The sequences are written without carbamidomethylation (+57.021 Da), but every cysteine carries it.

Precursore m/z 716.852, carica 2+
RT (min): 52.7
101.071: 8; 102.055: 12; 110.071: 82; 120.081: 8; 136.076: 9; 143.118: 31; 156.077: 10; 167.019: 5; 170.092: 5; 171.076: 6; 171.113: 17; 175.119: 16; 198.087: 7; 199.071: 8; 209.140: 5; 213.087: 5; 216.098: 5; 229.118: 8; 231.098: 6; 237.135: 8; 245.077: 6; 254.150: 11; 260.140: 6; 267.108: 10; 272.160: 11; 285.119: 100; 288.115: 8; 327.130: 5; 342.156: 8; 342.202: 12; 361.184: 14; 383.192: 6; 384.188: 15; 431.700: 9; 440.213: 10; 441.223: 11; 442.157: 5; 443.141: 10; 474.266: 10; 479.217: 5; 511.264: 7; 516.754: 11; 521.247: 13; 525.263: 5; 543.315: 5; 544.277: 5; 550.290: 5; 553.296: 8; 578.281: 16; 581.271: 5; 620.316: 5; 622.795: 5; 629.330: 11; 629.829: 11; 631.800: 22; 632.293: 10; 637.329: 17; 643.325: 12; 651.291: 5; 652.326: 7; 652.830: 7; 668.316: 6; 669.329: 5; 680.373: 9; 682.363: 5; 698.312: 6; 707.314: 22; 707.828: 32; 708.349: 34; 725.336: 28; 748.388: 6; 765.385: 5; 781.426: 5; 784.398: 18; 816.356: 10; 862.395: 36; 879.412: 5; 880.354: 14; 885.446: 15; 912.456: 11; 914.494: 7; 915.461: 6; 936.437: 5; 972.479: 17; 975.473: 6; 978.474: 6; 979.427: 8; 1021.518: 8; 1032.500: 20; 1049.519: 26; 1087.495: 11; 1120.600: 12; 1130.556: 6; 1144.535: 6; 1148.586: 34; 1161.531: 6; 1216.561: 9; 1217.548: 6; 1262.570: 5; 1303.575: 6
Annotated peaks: y2 (285.119), y3 (384.188), y4 (521.247), y5 (668.316), y6 (725.336), y7 (862.395), y7^2+ (431.700), y8 (975.473), y9 (1032.500), y9^2+ (516.754), y10 (1161.531), y10^2+ (581.271), y11^2+ (631.800), b2 (171.113), b3 (272.160), b8 (765.385), b9 (912.456), b10 (1049.519), b10^2+ (525.263), b11 (1148.586), b12^2+ (643.325), y2-H2O (267.108), y11-H2O^2+ (622.795), b3-H2O (254.150), b5-H2O (440.213), b6-H2O (553.296), a2 (143.118), a10 (1021.518), internal HV-CO (209.140), internal TE-H2O (213.087), internal TE (231.098), internal HV (237.135), internal HGF (342.156), internal GFHV (441.223), internal HGFH (479.217), immonium E (102.055), immonium H (110.071), immonium F (120.081)
ID: GLTEGLHGFHVHE (0.99)
Modified residues: none
Chemical formula: C64H93N19O19
Bond coverage: 11 of 12
Taxon: Homo sapiens
Precursor neutral mass: 1431.689 Da
Residues whose order the peaks leave open: G1-L2

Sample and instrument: Source species: Homo sapiens. Fragmentation = HCD.